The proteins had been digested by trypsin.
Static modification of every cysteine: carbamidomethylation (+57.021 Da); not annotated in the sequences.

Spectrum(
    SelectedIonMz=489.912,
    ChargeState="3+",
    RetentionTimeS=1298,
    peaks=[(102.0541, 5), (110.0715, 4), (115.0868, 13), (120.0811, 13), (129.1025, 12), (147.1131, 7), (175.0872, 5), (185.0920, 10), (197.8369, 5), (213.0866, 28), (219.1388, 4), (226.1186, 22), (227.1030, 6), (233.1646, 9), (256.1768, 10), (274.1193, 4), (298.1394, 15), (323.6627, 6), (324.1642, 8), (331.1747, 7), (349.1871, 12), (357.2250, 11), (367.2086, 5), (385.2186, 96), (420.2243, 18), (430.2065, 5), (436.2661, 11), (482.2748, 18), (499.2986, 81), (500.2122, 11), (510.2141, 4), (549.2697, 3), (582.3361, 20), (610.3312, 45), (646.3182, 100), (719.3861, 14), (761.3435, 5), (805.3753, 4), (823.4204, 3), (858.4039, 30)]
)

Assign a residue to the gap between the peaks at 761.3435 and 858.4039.
Spacing 97.0604 -> proline (P), residue mass 97.0528.

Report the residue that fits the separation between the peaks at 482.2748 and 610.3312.
The step is 128.0564; glutamine (Q) has residue mass 128.0586 and matches it.

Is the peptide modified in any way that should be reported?
Yes, the following: oxidation on W11.

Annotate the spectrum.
{"y1+ +K": 147.1131, "y2+ +W[+15.9949]": 349.1871, "y3+ +A": 420.2243, "y4+ +E": 549.2697, "y5+ +P": 646.3182, "y5++": 323.6627, "y6+ +D": 761.3435, "y7+ +P": 858.4039, "b2+ +RV": 256.1768, "b3+ +E": 385.2186, "b4+ +P": 482.2748, "b5+ +Q": 610.3312, "y1-H2O+": 129.1025, "y2-H2O+": 331.1747, "b2-NH3++": 120.0811, "b3-H2O+": 367.2086, "b7-NH3+": 805.3753, "a3+": 357.2250, "a5+": 582.3361, "internal PD-CO": 185.0920, "internal PD": 213.0866, "internal PQ": 226.1186, "internal EP": 227.1030, "internal AW[+15.9949]": 274.1193, "internal PEA": 298.1394, "internal PEAW[+15.9949]": 500.2122, "imm(E)": 102.0541}

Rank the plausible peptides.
{"RVEPQPDPEAW[+15.9949]K": "90%"}

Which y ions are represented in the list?
y1, y2, y3, y4, y5, y6 and y7.